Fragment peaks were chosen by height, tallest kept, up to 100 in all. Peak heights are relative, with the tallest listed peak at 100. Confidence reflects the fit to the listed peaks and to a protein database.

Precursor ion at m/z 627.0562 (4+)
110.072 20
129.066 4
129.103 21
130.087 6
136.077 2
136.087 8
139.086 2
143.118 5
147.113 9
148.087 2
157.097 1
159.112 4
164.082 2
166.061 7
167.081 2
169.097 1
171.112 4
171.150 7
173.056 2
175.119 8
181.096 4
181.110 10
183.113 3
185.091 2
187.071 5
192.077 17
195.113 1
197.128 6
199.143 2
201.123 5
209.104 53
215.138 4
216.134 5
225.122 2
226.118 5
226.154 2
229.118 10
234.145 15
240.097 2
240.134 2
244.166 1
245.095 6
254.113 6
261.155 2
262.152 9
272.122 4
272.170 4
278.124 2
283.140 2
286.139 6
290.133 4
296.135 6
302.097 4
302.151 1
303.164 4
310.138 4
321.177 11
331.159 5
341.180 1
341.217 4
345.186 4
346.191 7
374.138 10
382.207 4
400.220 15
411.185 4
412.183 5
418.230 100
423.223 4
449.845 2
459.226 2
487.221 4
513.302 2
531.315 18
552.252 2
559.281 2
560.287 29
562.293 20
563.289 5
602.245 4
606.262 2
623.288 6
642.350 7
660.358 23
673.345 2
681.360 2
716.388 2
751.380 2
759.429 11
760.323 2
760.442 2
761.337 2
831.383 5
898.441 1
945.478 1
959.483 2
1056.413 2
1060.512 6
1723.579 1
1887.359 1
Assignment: AHSVNNHAKPM(ox)EIDGEVEIPSSK (confidence 99%)
Modified residues: oxidation on M11 | Source protein: F-box-like/WD repeat-containing protein TBL1X (TBL1X, O60907) | Protein's organism: Homo sapiens | Measured neutral mass: 2504.196 Da | Residues whose order the peaks leave open: A1-H2, V4-N6, H7-A8, P10-I13, D14-E16
Annotation:
ion	m/z
y4	418.230
b2	209.104
y6	660.358
y1-H2O	129.103
Imm-H	110.072
y5	531.315
y4-H2O	400.220
y2	234.145
y7	759.429
y3	321.177
internal ID	229.118
internal PM(ox)E	374.138
a2	181.110
y1	147.113
y6-H2O	642.350
y1-NH3	130.087
b6	623.288
y10	1060.512
b3	296.135
internal IDG	286.139
internal PSS-H2O	254.113
internal PM(ox)	245.095
internal ID-CO	201.123
b8	831.383
y2-H2O	216.134
internal GE	187.071
y3-H2O	303.164
internal PM(ox)EID	602.245
internal PM(ox)EI	487.221
internal PSS	272.122
internal DGE	302.097
b3-H2O	278.124
internal PS-H2O	167.081
internal DG	173.056
y5-H2O	513.302
b6-NH3	606.262
internal PS	185.091
internal KP	226.154
b9	959.483
internal PS-CO	157.097

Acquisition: Species sampled: Homo sapiens. The digest was prepared with trypsin. The fragments were produced by HCD.